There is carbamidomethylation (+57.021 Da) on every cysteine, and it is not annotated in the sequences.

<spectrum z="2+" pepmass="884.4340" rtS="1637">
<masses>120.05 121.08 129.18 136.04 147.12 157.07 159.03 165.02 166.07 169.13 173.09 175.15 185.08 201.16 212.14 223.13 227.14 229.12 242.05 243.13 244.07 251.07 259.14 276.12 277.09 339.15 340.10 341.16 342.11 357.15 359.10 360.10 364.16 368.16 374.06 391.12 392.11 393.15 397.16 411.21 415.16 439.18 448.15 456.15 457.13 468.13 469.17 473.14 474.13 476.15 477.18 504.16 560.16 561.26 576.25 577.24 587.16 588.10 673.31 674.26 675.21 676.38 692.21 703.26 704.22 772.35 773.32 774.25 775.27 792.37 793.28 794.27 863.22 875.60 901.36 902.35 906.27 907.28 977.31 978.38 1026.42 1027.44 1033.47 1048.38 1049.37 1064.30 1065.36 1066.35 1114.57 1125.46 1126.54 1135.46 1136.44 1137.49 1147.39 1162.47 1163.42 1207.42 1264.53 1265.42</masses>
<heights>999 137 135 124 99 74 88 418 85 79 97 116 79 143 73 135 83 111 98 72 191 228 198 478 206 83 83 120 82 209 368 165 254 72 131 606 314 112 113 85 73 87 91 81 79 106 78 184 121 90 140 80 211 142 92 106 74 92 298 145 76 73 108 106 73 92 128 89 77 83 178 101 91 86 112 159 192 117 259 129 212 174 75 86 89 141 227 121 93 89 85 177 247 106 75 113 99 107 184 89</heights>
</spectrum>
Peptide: SYLLENAALTDEICR 99%
Modifications: only the fixed ones
Molecular formula: C75H122N20O27S
Calculated monoisotopic mass: 1766.8509 Da
Precursor mass error: +1.4 ppm
Explained intensity: 22%
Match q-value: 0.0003
Organism: Drosophila melanogaster
Residues the ladder does not order: S1-Y2, I13-C14
Marked peaks: 136.04 Y immonium | 157.07 y1-18 | 175.15 y1 | 223.13 a2 | 251.07 b2 | 364.16 b3 | 448.15 y3 | 477.18 b4 | 560.16 y4-17 | 577.24 y4 | 692.21 y5 | 703.26 b6-17 | 773.32 b7-18 | 793.28 y6 | 794.27 y6 iso1 | 875.60 prec-18^2+ | 906.27 y7 | 907.28 y7 iso1 | 977.31 y8 | 978.38 y8 iso1 | 1048.38 y9 | 1162.47 y10 | 1163.42 y10 iso1

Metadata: Species in the dataset: Drosophila melanogaster and Homo sapiens. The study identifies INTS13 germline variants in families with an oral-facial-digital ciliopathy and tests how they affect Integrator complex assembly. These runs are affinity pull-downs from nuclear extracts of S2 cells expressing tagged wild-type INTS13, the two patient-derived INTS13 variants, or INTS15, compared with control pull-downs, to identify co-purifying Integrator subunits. Sample details: strain: S2. Digestion of the proteins employed trypsin. Acquired on Orbitrap Fusion. Fragments were measured at unit resolution, so match them within 0.5 m/z.